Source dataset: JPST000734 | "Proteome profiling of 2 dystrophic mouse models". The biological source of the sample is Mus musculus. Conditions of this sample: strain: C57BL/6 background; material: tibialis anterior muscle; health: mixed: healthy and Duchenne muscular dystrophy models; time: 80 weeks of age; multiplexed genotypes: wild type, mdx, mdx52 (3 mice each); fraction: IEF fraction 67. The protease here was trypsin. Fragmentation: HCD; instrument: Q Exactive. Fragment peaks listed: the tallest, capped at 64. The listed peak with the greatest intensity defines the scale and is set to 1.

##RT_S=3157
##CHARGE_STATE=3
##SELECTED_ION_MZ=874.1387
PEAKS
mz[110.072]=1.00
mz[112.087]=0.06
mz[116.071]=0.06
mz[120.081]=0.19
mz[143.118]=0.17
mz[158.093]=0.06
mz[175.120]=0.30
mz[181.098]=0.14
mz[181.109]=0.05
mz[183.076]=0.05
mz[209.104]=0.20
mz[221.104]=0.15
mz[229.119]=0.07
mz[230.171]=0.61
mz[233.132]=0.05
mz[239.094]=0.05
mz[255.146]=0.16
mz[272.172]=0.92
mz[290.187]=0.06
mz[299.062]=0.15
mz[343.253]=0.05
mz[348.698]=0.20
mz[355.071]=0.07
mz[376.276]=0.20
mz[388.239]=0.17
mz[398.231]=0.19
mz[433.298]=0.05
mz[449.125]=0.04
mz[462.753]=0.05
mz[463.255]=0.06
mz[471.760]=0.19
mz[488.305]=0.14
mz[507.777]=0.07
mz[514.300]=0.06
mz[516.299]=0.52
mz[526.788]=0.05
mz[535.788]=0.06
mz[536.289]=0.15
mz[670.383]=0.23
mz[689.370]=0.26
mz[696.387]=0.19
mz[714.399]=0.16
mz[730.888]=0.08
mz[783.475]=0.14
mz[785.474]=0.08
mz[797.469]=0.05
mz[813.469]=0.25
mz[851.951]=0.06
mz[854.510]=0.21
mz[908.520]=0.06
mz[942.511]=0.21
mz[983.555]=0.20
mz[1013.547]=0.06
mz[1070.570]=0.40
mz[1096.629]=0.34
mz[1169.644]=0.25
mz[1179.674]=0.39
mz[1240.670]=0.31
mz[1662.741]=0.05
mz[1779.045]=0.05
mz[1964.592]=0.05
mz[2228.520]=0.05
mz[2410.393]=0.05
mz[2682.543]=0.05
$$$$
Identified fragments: {"110.072": "imm H", "112.087": "imm R-NH3", "158.093": "y1-NH3", "175.120": "y1", "181.109": "internal-AH-CO", "209.104": "internal-AH", "229.119": "internal-VE", "230.171": "whole tag", "255.146": "y2-NH3", "272.172": "y2", "388.239": "b2", "488.305": "a3", "514.300": "y4", "516.299": "b3", "670.383": "y6", "689.370": "b12++", "696.387": "b5-H2O", "714.399": "b5", "783.475": "y7", "785.474": "a6", "813.469": "b6", "854.510": "y8", "942.511": "b7", "983.555": "y9", "1013.547": "b8", "1070.570": "b9", "1096.629": "y10", "1169.644": "b10", "1179.674": "y11-CH4SO", "1240.670": "b11"}
Matches:
- (tmt)-GTQPTVEAGVAHM(ox)IEALGVLEPR - near certain, 99%
Molecular formula: C111[13C]4H191N30[15N]O36S | Bonds covered: 18 of 22 | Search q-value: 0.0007 | Organism: Mus musculus | Neutral mass: 2619.394 Da